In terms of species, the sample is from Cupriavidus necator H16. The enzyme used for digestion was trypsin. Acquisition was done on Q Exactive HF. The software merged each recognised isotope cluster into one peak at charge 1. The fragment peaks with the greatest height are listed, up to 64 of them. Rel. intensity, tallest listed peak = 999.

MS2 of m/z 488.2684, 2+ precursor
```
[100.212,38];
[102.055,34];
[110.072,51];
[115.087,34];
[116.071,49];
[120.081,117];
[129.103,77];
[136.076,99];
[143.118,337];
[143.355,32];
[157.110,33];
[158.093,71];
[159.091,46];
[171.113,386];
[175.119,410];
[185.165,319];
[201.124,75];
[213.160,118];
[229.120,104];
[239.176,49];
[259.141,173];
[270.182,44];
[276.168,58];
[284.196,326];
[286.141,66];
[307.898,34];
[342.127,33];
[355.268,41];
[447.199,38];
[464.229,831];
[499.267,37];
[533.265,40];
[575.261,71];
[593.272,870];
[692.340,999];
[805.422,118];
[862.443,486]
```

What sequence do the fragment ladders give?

Precursor neutral mass is 974.522 Da (m/z 488.2684, charge state 2+).

y series (read from the C-terminus; start 19.018, water plus a proton):
y1 175.119: +156.101 = R
y2 276.168: +101.049 = T
y4 464.229: +188.061 = tentatively G + M, or S + T, order unknown
y5 593.272: +129.043 = E
y6 692.340: +99.068 = V
y7 805.422: +113.082 = L/I
y8 862.443: +57.021 = G
MH+ exceeds the last y ion by 113.09, corresponding to L/I

b series, read from the N-terminus, starting from a proton (1.007):
b2 171.113: +170.106 = tentatively A + V, or G + L/I, order unknown
b3 284.196: +113.083 = L/I

Result: LGLVE<188.061>TR, incomplete where a mass is shown. I and L are not distinguished.

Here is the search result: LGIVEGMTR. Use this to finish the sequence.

GM accounts for the 188.061 gap (calc. 188.062).
Whole peptide: calculated 974.522 Da, measured 974.522.

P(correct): 99%
Peak assignments:
175.12 → y_1
276.17 → y_2
464.23 → y_4
593.27 → y_5
692.34 → y_6
805.42 → y_7
862.44 → y_8
171.11 → b_2
284.20 → b_3
157.11 → y_1-H2O
158.09 → y_1-NH3
259.14 → y_2-NH3
447.20 → y_4-NH3
575.26 → y_5-H2O
143.12 → a_2
185.17 → internal-IV-CO
201.12 → internal-VE-CO
213.16 → internal-IV
229.12 → internal-VE
270.18 → internal-GIV
286.14 → internal-VEG
102.06 → imm(E)